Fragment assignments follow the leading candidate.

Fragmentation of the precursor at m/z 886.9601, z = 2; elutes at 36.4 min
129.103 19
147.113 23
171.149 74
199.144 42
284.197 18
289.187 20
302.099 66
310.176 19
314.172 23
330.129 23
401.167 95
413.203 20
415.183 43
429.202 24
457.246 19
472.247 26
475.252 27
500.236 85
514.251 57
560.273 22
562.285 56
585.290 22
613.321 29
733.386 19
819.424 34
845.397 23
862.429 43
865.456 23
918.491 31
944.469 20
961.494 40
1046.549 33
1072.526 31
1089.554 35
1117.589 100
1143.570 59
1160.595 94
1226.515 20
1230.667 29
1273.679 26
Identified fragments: 401.17: internal VDDA, 1160.60: y11, 500.24: b5, 171.15: a2, 302.10: internal DDA, 1143.57: y11-17, 562.29: y6, 862.43: y8, 415.18: internal DDAI, 199.14: b2, 961.49: y9, 1089.55: y10, 1072.53: y10-17, 613.32: b6, 475.25: y5, 1273.68: y12, 472.25: y9-18^2, 429.20: b4, 314.17: b3, 147.11: y1, 845.40: y8-17, 330.13: internal VDD, 289.19: y3, 944.47: y9-17, 457.25: y5-18, 733.39: y7, 129.10: y1-18
Best match: VVDDAIAQVEK[Carbamyl]SGEAAK, probability 0.90
Modifications: carbamylation on K11
Measured neutral mass: 1771.906 Da

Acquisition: The sample is from Burkholderia sp. H5.7(2011). Experimental condition: strain: SRS-46; genome: SAMN08567954; material: cells; treatment: untreated (no uranium); dose: 0 µM uranium; time: 1 day; medium: 4 M medium with 0.04% yeast extract. Proteolysis was carried out with trypsin. Data were collected on Q Exactive.